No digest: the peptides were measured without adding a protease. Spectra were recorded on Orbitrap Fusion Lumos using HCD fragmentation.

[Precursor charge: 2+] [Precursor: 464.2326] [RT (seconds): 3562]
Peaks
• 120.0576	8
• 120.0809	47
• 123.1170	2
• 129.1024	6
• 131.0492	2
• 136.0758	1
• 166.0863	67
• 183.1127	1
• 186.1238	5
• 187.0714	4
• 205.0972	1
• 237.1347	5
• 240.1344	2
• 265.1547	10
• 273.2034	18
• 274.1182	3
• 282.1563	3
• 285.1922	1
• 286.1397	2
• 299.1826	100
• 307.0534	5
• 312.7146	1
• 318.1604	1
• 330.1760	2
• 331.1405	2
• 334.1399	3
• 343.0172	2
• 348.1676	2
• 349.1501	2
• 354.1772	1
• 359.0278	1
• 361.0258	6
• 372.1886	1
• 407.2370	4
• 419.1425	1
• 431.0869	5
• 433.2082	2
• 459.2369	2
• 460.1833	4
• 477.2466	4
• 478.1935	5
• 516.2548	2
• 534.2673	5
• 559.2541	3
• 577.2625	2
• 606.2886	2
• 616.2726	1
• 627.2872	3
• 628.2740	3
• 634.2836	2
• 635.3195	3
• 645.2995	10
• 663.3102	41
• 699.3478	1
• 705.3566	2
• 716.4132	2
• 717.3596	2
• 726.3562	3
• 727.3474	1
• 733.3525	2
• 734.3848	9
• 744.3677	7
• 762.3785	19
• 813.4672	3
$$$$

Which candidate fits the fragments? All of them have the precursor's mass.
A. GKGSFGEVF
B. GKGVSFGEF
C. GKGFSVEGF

GKGSFGEVF, option A. How many b and y ions match? 8 for A, 3 for B and 5 for C.

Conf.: near certain
Annotated peaks: {"166.0863": "y1", "265.1547": "y2", "186.1238": "b2", "330.1760": "b4", "477.2466": "b5", "534.2673": "b6", "663.3102": "b7", "762.3785": "b8", "433.2082": "y4-H2O", "459.2369": "b5-H2O", "516.2548": "b6-H2O", "645.2995": "b7-H2O", "744.3677": "b8-H2O", "635.3195": "a7", "734.3848": "a8", "187.0714": "internal GE", "205.0972": "internal FG", "286.1397": "internal GEV", "334.1399": "internal FGE", "349.1501": "internal GSFG", "120.0809": "imm. F"}